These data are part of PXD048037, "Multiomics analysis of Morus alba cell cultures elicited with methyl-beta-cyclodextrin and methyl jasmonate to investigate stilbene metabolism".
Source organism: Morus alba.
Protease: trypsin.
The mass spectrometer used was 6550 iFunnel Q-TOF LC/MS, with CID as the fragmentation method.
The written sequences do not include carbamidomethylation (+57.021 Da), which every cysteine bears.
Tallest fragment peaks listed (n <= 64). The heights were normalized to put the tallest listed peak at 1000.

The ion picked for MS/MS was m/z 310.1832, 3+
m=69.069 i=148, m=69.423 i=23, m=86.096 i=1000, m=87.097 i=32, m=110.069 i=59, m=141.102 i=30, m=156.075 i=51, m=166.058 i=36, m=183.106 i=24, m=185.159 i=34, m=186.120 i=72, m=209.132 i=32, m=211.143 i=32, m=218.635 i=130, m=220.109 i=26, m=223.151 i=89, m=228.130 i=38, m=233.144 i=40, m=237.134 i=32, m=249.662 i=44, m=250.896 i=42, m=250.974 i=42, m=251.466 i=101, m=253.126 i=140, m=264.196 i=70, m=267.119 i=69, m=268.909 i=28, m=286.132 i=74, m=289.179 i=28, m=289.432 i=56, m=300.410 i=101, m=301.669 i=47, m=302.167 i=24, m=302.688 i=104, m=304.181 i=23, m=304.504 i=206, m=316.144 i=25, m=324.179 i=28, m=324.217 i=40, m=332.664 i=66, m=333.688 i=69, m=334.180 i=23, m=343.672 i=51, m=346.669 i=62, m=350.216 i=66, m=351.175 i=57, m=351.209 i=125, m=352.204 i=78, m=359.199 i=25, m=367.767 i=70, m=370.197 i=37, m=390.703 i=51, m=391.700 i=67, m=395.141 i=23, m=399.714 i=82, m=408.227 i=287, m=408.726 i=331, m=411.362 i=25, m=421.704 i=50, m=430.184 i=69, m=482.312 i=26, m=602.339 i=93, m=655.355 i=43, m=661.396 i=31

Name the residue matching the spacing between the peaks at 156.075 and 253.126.
A difference of 97.051 is observed; it matches proline (P), residue mass 97.053.

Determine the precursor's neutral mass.
A neutral mass of 927.528 Da follows from (m/z − 1.00728) × 3.

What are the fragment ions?
86.10 imm. L/I, 110.07 imm. H, 156.08 y1, 228.13 b2, 233.14 y4(2+), 237.13 internal-VH, 253.13 y2, 289.18 b5(2+), 301.67 y5(2+), 304.18 precursor-H2O(3+), 304.50 precursor-NH3(3+), 350.22 internal-VHL, 351.18 internal-NVH, 351.21 y6(2+), 352.20 y3, 399.71 y7-NH3(2+), 408.23 y7(2+), 602.34 y5

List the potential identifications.
INVHLVPH, probability 99%